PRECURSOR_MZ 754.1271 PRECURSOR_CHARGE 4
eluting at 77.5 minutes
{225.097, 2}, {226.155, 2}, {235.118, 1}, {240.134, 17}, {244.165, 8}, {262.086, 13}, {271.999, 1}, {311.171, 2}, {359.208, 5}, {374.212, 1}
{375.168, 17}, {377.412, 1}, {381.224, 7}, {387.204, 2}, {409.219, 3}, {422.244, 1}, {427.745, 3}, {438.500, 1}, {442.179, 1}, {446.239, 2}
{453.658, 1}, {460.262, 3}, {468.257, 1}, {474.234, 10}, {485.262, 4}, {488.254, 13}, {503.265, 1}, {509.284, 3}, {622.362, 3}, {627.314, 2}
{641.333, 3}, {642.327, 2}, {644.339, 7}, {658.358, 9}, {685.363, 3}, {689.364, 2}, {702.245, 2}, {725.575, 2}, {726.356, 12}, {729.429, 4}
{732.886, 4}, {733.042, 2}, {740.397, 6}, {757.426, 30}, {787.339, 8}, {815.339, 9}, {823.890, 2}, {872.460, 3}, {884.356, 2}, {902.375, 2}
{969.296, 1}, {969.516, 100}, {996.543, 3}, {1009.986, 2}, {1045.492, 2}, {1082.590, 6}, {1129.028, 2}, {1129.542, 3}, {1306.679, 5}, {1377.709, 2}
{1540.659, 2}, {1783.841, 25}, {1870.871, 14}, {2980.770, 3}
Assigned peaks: y2 (244.165), y3 (381.224), y4 (509.284), y5 (622.362), y7 (872.460), y8 (969.516), y8++ (485.262), y9 (1082.590), y11 (1306.679), y12 (1377.709), y12++ (689.364), y13++ (732.886), y16 (1783.841), y17 (1870.871), y21++ (1129.028), b2 (262.086), b3 (375.168), b4 (488.254), b6 (658.358), b7 (757.426), b10 (996.543), y2-H2O (226.155), b3-CH4SO (311.171), b6-NH3 (641.333), b7-NH3 (740.397), a7 (729.429), int(SH) (225.097), int(HP) (235.118), int(PAA) (240.134), int(M(ox)LI) (374.212), int(PAAF) (387.204), int(ASHI) (409.219), int(PAAFS) (474.234), int(PSYIQH) (726.356)
Candidates:
* NM(ox)LIIGVPAAFSPAC(triox)SASHIPSYIQHPK (confidence 85%)
Modifications: oxidation on M2 and trioxidation on C15 | Intensity explained: 81% | Backbone bonds with an ion: 18 of 27 | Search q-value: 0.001 | Source protein: Thioredoxin domain-containing protein (SMACR_05911, A0A8S9A200) | Position in protein: 63-90 | Species: Sordaria macrospora | Observed mass: 3012.479 Da | Residues the ladder does not order: N1-M2, I5-G6, P8-A10, P13-C15, S18-H19, S22-Y23, P27-K28

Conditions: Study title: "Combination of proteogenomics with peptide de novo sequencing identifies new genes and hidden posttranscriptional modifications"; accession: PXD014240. Biological source: Sordaria macrospora. Recorded for this sample: strain: R19027 (wild type); genotype: wild type; genome: PRJNA391581; material: mycelium; time: 7 days; medium: BMM liquid medium; method: trypsin digestion, pH 8. Digestion enzyme: trypsin.